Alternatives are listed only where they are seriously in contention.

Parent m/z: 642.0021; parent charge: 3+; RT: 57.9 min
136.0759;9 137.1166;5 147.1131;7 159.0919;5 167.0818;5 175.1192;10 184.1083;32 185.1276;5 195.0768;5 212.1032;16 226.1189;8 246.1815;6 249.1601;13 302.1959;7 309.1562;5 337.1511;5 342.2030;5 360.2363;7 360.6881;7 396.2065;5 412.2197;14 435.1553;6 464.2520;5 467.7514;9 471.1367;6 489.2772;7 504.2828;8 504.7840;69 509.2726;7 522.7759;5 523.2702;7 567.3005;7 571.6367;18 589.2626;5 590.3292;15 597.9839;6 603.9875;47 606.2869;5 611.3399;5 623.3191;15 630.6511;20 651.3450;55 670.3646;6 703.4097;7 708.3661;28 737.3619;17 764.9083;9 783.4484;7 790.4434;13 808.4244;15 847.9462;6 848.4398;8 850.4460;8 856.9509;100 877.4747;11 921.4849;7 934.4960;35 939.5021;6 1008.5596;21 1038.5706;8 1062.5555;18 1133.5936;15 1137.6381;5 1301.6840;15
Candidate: NPPSLNPAAQGSSLTEGKR (prob. 0.99)
Modifications: none; Molecular formula: C80H134N26O29; Calculated monoisotopic mass: 1922.9810 Da; Precursor mass error: +1.8 ppm; Cleavages seen: 16 of 18; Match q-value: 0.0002; Source protein: Eukaryotic translation initiation factor 5 (eIF5, Q9VXK6); Residues: 145-163; Taxon: Drosophila melanogaster; Observed mass: 1922.984 Da; Residues whose order the peaks leave open: P7-A8, G17-K18
What each peak is:
136.0759;9 [none] 137.1166;5 [none] 147.1131;7 [none] 159.0919;5 [none] 167.0818;5 [none] 175.1192;10 [y1] 184.1083;32 [a2] 185.1276;5 [none] 195.0768;5 [b2-NH3] 212.1032;16 [b2] 226.1189;8 [none] 246.1815;6 [none] 249.1601;13 [none] 302.1959;7 [none] 309.1562;5 [b3] 337.1511;5 [none] 342.2030;5 [none] 360.2363;7 [y3] 360.6881;7 [none] 396.2065;5 [none] 412.2197;14 [int(PSLN)] 435.1553;6 [none] 464.2520;5 [none] 467.7514;9 [y9++] 471.1367;6 [none] 489.2772;7 [y4] 504.2828;8 [none] 504.7840;69 [none] 509.2726;7 [b5] 522.7759;5 [y10-H2O++] 523.2702;7 [y10-NH3++] 567.3005;7 [y11++] 571.6367;18 [y17+++] 589.2626;5 [none] 590.3292;15 [y5] 597.9839;6 [none] 603.9875;47 [y18+++] 606.2869;5 [b6-NH3] 611.3399;5 [none] 623.3191;15 [b6] 630.6511;20 [none] 651.3450;55 [y13++] 670.3646;6 [none] 703.4097;7 [y6] 708.3661;28 [y14++] 737.3619;17 [none] 764.9083;9 [y15++] 783.4484;7 [none] 790.4434;13 [y7] 808.4244;15 [y16++] 847.9462;6 [y17-H2O++] 848.4398;8 [y17-NH3++] 850.4460;8 [none] 856.9509;100 [y17++] 877.4747;11 [y8] 921.4849;7 [none] 934.4960;35 [y9] 939.5021;6 [none] 1008.5596;21 [none] 1038.5706;8 [none] 1062.5555;18 [y10] 1133.5936;15 [y11] 1137.6381;5 [none] 1301.6840;15 [y13]

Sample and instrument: The sample was prepared from Drosophila melanogaster. Sample details: strain: S2R+; material: cells; silac mix: Hakai knockdown (heavy) vs lacZ control knockdown (light), forward. Digested with trypsin. MS instrument: Q Exactive Plus | fragmentation: HCD.